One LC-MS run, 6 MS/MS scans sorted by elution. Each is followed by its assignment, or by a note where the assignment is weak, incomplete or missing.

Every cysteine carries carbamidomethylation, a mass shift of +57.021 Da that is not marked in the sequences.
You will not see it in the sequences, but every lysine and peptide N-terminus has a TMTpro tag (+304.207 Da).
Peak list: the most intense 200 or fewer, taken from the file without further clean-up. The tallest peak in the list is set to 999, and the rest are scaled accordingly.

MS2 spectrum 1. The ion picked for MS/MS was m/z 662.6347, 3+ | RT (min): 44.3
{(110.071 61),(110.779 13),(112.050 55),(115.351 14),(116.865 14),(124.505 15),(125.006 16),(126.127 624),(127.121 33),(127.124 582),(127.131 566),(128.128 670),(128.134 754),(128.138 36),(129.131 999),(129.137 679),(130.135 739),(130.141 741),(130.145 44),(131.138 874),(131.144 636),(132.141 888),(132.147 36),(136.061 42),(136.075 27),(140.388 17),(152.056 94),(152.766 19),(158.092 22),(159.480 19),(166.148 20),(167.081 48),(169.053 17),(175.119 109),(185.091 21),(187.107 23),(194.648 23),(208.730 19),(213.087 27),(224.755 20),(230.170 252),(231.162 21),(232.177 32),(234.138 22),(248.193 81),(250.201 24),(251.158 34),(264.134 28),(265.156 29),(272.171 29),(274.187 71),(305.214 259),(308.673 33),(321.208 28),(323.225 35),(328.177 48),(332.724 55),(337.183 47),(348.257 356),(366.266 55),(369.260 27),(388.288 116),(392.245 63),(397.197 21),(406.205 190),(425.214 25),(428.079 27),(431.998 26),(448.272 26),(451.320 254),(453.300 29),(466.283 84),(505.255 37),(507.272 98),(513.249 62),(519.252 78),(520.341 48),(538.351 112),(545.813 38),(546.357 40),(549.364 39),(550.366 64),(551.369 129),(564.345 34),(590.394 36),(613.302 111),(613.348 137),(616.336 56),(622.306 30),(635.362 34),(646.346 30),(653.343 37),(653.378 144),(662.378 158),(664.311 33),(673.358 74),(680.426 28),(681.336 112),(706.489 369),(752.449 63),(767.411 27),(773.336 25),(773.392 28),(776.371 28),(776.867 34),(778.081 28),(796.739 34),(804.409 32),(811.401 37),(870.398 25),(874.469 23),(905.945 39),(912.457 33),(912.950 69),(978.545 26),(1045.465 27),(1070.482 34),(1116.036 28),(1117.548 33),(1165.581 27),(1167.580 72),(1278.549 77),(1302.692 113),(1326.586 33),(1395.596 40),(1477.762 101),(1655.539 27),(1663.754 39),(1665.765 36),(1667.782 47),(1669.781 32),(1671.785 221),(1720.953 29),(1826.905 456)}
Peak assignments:
451.320,y1
538.351,y2
653.378,y3
752.449,y4
978.545,y6
392.245,b1
265.156,b2²⁺
616.336,b3
308.673,b3²⁺
673.358,b4
337.183,b4²⁺
520.341,y2-H2O
635.362,y3-H2O
328.177,b4-H2O²⁺
110.071,imm H
305.214,tag ion
126.127,reporter
127.121,reporter
127.124,reporter
127.131,reporter
128.128,reporter
128.134,reporter
128.138,reporter
129.131,reporter
129.137,reporter
130.135,reporter
130.141,reporter
130.145,reporter
131.138,reporter
131.144,reporter
132.141,reporter
132.147,reporter
What it could be: {"SHSGS(ph)S(ph)PEVDSK with an M+1 precursor": "99%"}
Modified residues: phosphorylation on S5 and phosphorylation on S6

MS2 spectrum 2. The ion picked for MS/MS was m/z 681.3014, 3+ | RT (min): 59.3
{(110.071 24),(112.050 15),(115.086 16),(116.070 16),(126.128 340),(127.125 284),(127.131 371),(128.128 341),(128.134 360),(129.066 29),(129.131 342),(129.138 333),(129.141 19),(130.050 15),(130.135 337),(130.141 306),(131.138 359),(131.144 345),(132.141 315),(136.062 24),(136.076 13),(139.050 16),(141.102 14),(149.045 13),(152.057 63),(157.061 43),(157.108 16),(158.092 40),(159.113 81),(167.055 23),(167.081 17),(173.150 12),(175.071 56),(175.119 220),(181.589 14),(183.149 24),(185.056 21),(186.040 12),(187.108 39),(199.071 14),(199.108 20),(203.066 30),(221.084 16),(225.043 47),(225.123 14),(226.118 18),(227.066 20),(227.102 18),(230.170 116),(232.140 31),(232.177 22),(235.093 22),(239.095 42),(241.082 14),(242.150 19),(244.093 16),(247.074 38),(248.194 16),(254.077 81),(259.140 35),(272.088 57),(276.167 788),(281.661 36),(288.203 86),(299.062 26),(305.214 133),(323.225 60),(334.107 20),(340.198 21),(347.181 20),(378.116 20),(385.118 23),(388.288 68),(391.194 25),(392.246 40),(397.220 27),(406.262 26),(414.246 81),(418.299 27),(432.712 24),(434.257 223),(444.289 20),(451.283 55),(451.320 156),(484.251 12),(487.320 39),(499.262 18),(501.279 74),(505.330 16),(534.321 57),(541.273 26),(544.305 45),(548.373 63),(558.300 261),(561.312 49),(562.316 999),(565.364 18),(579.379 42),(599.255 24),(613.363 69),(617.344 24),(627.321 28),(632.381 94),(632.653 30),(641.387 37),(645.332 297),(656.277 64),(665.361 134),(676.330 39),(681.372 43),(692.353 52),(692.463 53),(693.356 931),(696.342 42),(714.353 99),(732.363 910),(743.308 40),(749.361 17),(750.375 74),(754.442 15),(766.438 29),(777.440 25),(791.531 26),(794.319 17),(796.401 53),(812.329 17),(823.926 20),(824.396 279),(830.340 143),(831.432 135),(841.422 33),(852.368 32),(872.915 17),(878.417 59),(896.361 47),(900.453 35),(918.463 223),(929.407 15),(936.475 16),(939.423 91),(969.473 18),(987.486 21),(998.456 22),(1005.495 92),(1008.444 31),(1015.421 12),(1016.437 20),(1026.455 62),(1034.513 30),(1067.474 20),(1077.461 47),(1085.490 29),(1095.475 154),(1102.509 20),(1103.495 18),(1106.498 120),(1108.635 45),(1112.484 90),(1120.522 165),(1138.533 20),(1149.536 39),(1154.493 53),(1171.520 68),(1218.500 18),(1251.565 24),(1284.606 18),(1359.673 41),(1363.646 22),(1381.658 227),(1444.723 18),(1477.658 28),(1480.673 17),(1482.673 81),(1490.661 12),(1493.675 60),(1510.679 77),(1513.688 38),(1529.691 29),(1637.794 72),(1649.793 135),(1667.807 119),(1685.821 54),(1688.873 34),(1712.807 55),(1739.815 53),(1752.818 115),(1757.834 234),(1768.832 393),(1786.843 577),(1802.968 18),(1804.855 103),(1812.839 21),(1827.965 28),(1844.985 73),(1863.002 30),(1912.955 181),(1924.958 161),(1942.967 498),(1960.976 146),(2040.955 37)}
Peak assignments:
175.119,y1
288.203,y2
599.255,y5
656.277,y6
743.308,y7
830.340,y8
929.407,y9
1016.437,y10
1218.500,y12
434.257,b1
562.316,b2
693.356,b3
824.396,b4
939.423,b5
1026.455,b6
157.108,y1-H2O
158.092,y1-NH3
414.246,y4-H3PO4
501.279,y5-H3PO4
558.300,y6-H3PO4
645.332,y7-H3PO4
732.363,y8-H3PO4
812.329,y8-H2O
831.432,y9-H3PO4
918.463,y10-H3PO4
1005.495,y11-H3PO4
1120.522,y12-H3PO4
1251.565,y13-H3PO4
544.305,b2-H2O
676.330,b3-NH3
1008.444,b6-H2O
1095.475,b7-H2O
406.262,a1
534.321,a2
665.361,a3
796.401,a4
998.456,a6
157.061,int. SS-H2O
159.113,int. SV-CO
175.071,int. SS
185.056,int. N(deam)S-H2O
187.108,int. SV
203.066,int. N(deam)S
247.074,int. MN(deam)
334.107,int. MN(deam)S
378.116,int. MMN(deam)
305.214,tag ion
126.128,reporter
127.125,reporter
127.131,reporter
128.128,reporter
128.134,reporter
129.131,reporter
129.138,reporter
129.141,reporter
130.135,reporter
130.141,reporter
131.138,reporter
131.144,reporter
132.141,reporter
What it could be: {"EQMMN(deam)SSVSSGSGS(ph)LR": "90%"}
Modified residues: deamidation on N5 and phosphorylation on S14
Precursor mass error: +0.3 ppm

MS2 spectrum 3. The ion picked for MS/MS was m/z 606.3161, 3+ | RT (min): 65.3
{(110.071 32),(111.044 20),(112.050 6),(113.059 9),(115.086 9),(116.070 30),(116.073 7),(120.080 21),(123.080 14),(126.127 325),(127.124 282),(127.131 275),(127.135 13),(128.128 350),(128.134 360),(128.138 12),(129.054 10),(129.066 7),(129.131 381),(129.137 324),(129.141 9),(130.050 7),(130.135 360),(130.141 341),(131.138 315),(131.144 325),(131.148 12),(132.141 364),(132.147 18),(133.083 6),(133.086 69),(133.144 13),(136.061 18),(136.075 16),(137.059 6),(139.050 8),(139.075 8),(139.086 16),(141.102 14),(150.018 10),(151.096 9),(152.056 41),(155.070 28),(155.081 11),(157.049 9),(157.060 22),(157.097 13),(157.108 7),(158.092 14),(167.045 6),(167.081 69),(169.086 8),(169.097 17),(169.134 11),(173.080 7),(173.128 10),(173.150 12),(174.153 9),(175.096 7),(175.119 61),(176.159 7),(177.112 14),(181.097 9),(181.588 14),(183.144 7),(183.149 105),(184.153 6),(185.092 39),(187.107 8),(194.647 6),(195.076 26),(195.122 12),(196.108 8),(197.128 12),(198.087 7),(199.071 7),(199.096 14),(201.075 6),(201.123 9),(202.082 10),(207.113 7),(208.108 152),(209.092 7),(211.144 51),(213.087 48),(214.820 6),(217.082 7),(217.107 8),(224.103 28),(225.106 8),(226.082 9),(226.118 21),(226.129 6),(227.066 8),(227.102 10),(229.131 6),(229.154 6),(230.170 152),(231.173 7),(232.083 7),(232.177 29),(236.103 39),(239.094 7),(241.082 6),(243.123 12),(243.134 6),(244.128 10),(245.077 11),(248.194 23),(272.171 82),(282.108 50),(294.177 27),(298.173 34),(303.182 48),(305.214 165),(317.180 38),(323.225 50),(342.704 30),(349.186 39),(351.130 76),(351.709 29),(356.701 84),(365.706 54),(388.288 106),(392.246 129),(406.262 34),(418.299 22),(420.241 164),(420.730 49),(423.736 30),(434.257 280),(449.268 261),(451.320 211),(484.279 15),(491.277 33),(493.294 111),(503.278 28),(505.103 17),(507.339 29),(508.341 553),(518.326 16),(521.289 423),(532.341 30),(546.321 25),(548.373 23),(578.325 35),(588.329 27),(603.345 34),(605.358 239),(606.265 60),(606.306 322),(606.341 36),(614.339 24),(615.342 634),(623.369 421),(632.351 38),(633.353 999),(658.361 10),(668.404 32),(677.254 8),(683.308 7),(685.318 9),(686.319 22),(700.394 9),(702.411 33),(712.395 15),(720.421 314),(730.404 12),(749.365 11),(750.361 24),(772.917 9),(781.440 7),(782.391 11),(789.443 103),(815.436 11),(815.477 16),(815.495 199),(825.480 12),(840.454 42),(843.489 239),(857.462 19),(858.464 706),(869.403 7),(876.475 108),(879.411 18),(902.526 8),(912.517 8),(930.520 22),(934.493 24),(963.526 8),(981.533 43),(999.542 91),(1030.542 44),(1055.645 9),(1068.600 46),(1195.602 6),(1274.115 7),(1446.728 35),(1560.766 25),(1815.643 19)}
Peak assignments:
451.320,y1
508.341,y2
623.369,y3
720.421,y4
392.246,b1
449.268,b2
546.321,b3
633.353,b4
730.404,b5
843.489,b6
930.520,b7
605.358,y3-H2O
702.411,y4-H2O
789.443,y5-H3PO4
869.403,y5-H2O
876.475,y6-H3PO4
615.342,b4-H2O
712.395,b5-H2O
825.480,b6-H2O
912.517,b7-H2O
999.542,b8-H3PO4
518.326,a3
815.495,a6
902.526,a7
155.081,int. GP
157.097,int. PS-CO
167.081,int. PS-H2O
173.128,int. LS-CO
183.149,int. PL-CO
185.092,int. PS
201.123,int. LS
211.144,int. PL
213.087,int. PN(deam)
677.254,int. PLSS(ph)PN(deam)
305.214,tag ion
126.127,reporter
127.124,reporter
127.131,reporter
127.135,reporter
128.128,reporter
128.134,reporter
128.138,reporter
129.131,reporter
129.137,reporter
129.141,reporter
130.135,reporter
130.141,reporter
131.138,reporter
131.144,reporter
131.148,reporter
132.141,reporter
132.147,reporter
133.144,reporter
184.153,int. PL-CO M+1
What it could be: {"SGPSPLSS(ph)PN(deam)GK": "90%"}
Modified residues: phosphorylation on S8 and deamidation on N10
Precursor mass error: -0.0 ppm

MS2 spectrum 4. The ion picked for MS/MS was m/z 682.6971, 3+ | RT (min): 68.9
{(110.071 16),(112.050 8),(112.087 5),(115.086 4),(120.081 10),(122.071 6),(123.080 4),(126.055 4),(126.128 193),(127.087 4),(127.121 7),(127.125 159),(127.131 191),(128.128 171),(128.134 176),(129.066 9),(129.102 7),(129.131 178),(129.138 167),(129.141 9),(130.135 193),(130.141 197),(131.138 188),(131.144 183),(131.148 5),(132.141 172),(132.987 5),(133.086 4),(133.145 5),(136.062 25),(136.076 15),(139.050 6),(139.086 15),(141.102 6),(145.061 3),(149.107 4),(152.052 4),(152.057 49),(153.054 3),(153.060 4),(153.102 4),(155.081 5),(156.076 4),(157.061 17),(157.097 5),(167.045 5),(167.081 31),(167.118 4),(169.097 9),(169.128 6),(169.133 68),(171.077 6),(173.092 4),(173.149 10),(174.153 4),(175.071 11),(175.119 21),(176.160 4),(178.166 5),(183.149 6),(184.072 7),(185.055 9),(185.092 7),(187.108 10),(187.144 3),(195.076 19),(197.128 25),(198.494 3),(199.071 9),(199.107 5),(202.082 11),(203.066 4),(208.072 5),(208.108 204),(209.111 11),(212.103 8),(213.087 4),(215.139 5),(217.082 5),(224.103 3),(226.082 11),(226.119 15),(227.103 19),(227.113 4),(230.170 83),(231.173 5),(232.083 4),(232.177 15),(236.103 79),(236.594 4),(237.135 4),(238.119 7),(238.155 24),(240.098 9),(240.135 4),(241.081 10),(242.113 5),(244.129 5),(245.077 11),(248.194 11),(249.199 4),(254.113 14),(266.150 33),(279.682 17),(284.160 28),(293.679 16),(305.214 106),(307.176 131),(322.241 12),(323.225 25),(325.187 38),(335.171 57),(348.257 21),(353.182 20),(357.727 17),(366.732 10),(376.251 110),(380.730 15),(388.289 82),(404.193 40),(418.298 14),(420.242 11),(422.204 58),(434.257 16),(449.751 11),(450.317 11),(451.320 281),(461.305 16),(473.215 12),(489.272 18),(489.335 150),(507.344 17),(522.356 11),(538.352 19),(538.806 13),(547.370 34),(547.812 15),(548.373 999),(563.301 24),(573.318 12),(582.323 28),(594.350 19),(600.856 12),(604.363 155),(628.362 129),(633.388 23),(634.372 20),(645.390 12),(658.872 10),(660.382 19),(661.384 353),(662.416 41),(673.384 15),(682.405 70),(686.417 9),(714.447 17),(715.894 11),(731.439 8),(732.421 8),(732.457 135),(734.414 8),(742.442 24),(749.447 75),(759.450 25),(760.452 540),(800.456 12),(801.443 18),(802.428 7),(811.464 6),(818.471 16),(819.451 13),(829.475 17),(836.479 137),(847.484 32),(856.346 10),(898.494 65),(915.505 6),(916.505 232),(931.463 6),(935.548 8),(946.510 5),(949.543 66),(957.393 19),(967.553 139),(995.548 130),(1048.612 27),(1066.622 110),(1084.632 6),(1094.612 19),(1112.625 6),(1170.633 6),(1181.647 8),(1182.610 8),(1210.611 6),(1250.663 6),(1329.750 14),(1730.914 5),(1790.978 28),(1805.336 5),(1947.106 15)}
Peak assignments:
451.320,y1
548.373,y2
662.416,y3
749.447,y4
836.479,y5
935.548,y6
376.251,b1
489.335,b2
604.363,b3
661.384,b4
760.452,b5
1210.611,b9
645.390,y3-NH3
731.439,y4-H2O
732.421,y4-NH3
818.471,y5-H2O
819.451,y5-NH3
742.442,b5-H2O
829.475,b6-H3PO4
916.505,b7-H3PO4
1112.625,b9-H3PO4
348.257,a1
633.388,a4
732.457,a5
1182.610,a9
129.102,int. GV-CO
157.061,int. SS-H2O
157.097,int. GV
167.081,int. SP-H2O
169.097,int. VS-H2O
169.133,int. PV-CO
175.071,int. SS
184.072,int. SN-H2O
185.092,int. SP
187.108,int. VS
197.128,int. PV
202.082,int. SN
212.103,int. NP
266.150,int. SPV-H2O
284.160,int. SPV
305.214,tag ion
126.128,reporter
127.121,reporter
127.125,reporter
127.131,reporter
128.128,reporter
128.134,reporter
129.131,reporter
129.138,reporter
129.141,reporter
130.135,reporter
130.141,reporter
131.138,reporter
131.144,reporter
131.148,reporter
132.141,reporter
133.145,reporter
What it could be: {"ALN(deam)GVS(ph)SPVSSNPK": "75%", "anything else": "25%"}

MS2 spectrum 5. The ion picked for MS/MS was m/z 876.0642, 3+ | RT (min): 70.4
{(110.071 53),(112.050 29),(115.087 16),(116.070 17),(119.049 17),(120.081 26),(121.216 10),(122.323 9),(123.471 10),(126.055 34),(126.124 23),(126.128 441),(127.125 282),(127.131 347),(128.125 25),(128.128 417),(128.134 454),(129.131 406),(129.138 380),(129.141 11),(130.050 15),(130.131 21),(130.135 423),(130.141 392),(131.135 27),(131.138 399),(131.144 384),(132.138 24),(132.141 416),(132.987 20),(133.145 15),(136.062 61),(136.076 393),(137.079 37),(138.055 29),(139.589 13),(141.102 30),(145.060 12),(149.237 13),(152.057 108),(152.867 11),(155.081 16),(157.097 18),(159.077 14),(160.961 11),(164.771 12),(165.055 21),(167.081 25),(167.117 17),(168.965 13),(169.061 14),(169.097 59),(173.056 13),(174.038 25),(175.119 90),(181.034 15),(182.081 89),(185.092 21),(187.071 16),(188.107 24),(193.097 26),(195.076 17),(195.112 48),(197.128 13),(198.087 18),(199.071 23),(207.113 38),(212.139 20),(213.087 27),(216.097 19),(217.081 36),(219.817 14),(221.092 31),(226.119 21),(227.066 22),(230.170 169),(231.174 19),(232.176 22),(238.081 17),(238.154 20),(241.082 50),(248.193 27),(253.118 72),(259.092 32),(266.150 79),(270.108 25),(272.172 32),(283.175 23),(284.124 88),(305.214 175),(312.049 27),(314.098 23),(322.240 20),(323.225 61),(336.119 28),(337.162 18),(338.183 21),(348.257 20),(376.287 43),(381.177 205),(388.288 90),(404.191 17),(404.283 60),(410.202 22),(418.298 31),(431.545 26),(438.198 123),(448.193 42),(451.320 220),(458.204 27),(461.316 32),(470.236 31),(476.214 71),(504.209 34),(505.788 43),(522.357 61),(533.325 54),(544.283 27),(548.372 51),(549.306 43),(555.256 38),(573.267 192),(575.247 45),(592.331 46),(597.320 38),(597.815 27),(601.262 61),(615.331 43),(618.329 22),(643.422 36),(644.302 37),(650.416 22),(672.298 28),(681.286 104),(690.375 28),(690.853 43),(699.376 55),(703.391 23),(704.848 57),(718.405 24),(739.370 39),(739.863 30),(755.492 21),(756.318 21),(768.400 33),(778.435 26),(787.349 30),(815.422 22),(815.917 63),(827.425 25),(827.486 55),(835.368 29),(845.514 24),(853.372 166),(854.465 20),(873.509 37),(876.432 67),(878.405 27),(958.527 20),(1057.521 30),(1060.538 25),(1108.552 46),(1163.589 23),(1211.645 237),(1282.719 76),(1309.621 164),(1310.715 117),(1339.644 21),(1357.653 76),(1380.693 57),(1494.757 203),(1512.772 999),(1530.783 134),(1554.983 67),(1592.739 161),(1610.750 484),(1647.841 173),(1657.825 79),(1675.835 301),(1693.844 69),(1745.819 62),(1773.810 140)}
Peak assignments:
182.081,y1
253.118,y2
756.318,y7
853.372,y8
461.316,b1
1108.552,b6
1309.621,b8
704.848,b9²⁺
1610.750,b11
1773.810,b12
835.368,y8-H2O
643.422,b3-H2O
873.509,b5-H3PO4
505.788,b6-H3PO4²⁺
549.306,b7-H3PO4²⁺
1211.645,b8-H3PO4
1310.715,b9-H3PO4
699.376,b10-H3PO4²⁺
1512.772,b11-H3PO4
1592.739,b11-H2O
1675.835,b12-H3PO4
878.405,b12-H2O²⁺
1745.819,a12
141.102,int. PA-CO
145.060,int. DG-CO
159.077,int. AD-CO
167.117,int. PP-CO
169.097,int. PA
173.056,int. DG
187.071,int. AD
193.097,int. GY-CO
195.112,int. PP
221.092,int. GY
266.150,int. PPA
284.124,int. PAD
336.119,int. DGY
381.177,int. PPAD
438.198,int. PPADG
504.209,int. PADGY
575.247,int. PADGYA
601.262,int. PPADGY
110.071,imm H
136.076,imm Y
305.214,tag ion
126.124,reporter
126.128,reporter
127.125,reporter
127.131,reporter
128.125,reporter
128.128,reporter
128.134,reporter
129.131,reporter
129.138,reporter
129.141,reporter
130.131,reporter
130.135,reporter
130.141,reporter
131.135,reporter
131.138,reporter
131.144,reporter
132.138,reporter
132.141,reporter
133.145,reporter
137.079,imm Y M+1
What it could be: {"RLST(ph)EHSNVSDYPPADGYAY": "50%", "RLS(ph)TEHSNVSDYPPADGYAY": "45%"}

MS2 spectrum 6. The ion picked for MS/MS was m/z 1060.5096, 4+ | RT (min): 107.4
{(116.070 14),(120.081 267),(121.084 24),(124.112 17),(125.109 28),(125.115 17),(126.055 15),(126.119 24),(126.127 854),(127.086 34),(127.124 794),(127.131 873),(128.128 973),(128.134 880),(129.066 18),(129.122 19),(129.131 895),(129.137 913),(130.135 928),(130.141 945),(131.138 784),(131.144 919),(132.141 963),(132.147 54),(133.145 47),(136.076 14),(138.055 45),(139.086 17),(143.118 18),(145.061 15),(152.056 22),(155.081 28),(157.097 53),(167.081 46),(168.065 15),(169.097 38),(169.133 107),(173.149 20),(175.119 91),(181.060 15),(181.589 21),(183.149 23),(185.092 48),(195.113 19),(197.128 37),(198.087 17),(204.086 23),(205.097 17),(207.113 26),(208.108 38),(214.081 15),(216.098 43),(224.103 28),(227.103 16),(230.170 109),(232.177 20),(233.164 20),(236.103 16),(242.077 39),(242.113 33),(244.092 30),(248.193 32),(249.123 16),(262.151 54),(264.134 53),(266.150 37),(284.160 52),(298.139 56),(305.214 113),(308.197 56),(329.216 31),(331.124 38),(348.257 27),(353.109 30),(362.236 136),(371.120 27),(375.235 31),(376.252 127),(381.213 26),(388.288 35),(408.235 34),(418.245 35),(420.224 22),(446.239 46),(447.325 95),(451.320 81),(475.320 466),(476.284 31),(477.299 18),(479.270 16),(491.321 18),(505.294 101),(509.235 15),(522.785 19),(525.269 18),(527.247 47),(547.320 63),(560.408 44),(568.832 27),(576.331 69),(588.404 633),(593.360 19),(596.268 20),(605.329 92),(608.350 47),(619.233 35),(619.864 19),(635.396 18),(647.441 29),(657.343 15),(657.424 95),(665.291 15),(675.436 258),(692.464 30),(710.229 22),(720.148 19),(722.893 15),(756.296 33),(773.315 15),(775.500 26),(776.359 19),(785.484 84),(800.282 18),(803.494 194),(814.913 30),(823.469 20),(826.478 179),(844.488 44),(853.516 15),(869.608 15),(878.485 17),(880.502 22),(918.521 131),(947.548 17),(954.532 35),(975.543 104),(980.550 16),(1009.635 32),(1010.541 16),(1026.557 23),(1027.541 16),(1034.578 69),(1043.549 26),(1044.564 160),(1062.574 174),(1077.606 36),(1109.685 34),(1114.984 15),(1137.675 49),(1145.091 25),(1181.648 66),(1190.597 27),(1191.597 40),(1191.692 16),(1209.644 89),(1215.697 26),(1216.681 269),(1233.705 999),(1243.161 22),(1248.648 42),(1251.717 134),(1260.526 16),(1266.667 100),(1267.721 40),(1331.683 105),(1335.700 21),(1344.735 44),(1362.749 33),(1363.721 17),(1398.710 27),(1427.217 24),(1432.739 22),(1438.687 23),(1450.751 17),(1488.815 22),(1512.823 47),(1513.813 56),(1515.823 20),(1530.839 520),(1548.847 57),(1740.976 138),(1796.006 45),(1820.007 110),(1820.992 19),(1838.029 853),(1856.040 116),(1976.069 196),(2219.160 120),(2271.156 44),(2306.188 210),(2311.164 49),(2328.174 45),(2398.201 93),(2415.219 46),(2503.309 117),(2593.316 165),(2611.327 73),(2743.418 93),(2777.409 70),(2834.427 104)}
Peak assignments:
175.119,y1
262.151,y2
375.235,y3
476.284,y4
547.320,y5
844.488,y8
1251.717,y12
1548.847,y15
1856.040,y18
1145.091,y22²⁺
362.236,b1
475.320,b2
588.404,b3
675.436,b4
803.494,b5
918.521,b6
975.543,b7
826.478,y8-H2O
568.832,y11-H2O²⁺
1233.705,y12-H2O
1362.749,y13-H2O
1363.721,y13-NH3
1530.839,y15-H2O
1740.976,y17-H2O
1838.029,y18-H2O
1043.549,y20-NH3²⁺
2271.156,y22-H2O
2328.174,y23-H2O
2415.219,y24-H2O
2611.327,y26-H2O
1438.687,y28-NH3²⁺
657.424,b4-H2O
785.484,b5-H2O
1044.564,b8-H3PO4
1248.648,b10-H3PO4
447.325,a2
560.408,a3
647.441,a4
775.500,a5
947.548,a7
127.086,int. GP-CO
145.061,int. SG
155.081,int. GP
157.097,int. SP-CO
167.081,int. SP-H2O
169.097,int. PA
169.133,int. PV-CO
185.092,int. SP
195.113,int. PP
197.128,int. PV
198.087,int. SQ-H2O
205.097,int. FG
216.098,int. SQ
227.103,int. EP
244.092,int. QN(deam)
266.150,int. PVS-H2O
284.160,int. PVS
298.139,int. PAE
308.197,int. PPL
331.124,int. SQN(deam)
408.235,int. PPGR
527.247,int. PVSGGE
605.329,int. PPLPAE
608.350,int. PGRPLS
120.081,imm F
305.214,tag ion
126.119,reporter
126.127,reporter
127.124,reporter
127.131,reporter
128.128,reporter
128.134,reporter
129.131,reporter
129.137,reporter
130.135,reporter
130.141,reporter
131.138,reporter
131.144,reporter
132.141,reporter
132.147,reporter
133.145,reporter
121.084,imm F M+1
What it could be: {"GLLSQN(deam)GS(ph)FGPS(ph)PVSGGECSPPLPAEPPGRPLSATLSR": "90%"}
Modified residues: deamidation on N6, phosphorylation on S8 and phosphorylation on S12
Precursor mass error: +0.3 ppm

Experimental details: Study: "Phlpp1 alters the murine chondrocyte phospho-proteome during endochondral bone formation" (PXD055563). In terms of species, the sample is from Mus musculus. Sample details: material: chondrocytes; extract: phosphopeptide enriched (Fe-NTA); fraction: 09. Cleavage enzyme: trypsin. Which instrument? Orbitrap Fusion Lumos.